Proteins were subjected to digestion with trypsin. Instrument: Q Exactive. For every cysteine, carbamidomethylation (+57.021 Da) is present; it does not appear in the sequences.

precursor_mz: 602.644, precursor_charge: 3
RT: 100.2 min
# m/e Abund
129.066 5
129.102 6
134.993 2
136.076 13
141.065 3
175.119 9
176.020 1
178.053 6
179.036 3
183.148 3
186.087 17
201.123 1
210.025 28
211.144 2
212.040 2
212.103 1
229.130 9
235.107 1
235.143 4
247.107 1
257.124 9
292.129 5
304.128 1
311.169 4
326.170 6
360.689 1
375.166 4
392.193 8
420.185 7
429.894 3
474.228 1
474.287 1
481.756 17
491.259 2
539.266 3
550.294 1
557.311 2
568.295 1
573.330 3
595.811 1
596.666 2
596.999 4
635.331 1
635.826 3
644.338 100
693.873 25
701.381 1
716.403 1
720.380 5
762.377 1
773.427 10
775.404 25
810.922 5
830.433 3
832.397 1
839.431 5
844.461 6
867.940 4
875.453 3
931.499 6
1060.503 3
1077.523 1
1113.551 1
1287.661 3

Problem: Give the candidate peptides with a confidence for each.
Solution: AGGAYVPLDIEYPRER
Confidence: 99%

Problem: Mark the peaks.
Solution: b2 129.066; immonium Y 136.076; y1 175.119; internal PL-CO 183.148; b3 186.087; internal PL 211.144; a4 229.130; internal AY 235.107; b4 257.124; internal GAY 292.129; internal PLD 326.170; y5^2+ 360.689; a5 392.193; b5 420.185; y7^2+ 481.756; y8^2+ 539.266; y4 557.311; internal PLDIE 568.295; y9^2+ 595.811; y10-H2O^2+ 635.331; y10-NH3^2+ 635.826; y10^2+ 644.338; y11^2+ 693.873; y5 720.380; y12^2+ 775.404; y13^2+ 810.922; y14-H2O^2+ 830.433; y6-NH3 832.397; y14^2+ 839.431; y15^2+ 867.940; y8-NH3 1060.503; y8 1077.523; y10 1287.661

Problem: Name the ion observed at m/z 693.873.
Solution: The peak at m/z 693.873 is y11^2+: the last 11 residues (VPLDIEYPRER), charge 2+.